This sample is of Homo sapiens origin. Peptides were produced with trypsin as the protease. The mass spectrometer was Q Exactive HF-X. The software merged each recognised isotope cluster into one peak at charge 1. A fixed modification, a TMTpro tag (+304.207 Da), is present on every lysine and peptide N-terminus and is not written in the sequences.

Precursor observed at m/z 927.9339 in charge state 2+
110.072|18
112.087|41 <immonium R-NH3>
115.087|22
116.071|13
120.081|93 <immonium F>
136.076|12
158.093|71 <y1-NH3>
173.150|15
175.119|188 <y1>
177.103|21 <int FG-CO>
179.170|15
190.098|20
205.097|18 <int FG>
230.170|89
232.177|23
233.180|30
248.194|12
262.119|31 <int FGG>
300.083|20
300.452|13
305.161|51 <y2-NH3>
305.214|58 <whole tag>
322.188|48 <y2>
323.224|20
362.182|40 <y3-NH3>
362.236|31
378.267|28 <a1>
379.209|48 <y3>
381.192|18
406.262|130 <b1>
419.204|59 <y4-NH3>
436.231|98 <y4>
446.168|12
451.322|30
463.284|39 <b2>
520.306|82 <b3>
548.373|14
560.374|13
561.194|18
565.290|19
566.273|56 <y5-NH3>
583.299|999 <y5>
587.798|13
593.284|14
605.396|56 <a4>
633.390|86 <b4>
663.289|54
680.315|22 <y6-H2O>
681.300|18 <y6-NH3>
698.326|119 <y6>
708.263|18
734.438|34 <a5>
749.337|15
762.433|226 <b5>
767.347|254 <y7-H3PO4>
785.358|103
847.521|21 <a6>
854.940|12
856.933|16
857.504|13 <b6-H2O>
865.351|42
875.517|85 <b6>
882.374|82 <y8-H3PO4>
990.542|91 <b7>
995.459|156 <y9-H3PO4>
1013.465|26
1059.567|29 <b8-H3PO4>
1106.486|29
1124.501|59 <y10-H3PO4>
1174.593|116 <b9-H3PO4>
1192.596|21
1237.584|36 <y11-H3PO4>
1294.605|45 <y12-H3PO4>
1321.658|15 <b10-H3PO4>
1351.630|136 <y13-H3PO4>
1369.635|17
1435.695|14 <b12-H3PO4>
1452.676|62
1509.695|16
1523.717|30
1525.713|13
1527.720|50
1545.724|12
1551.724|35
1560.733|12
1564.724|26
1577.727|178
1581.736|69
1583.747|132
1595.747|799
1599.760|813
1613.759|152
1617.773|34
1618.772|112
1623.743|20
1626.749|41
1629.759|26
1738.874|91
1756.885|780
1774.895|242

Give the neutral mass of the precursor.
Using (m/z − 1.00728) × 2, the mass is 1853.853 Da.

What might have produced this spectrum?
#1 TGGLEIDS[+79.9663]DFGGFR (confident, 99%)

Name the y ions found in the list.
y1, y2, y3, y4, y5 and y6.

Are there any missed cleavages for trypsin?
None present.

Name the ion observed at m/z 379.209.
Peak at m/z 379.209, assigned y3: the last 3 residues (GFR), charge 1+.

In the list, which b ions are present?
b1, b2, b3, b4, b5, b6 and b7.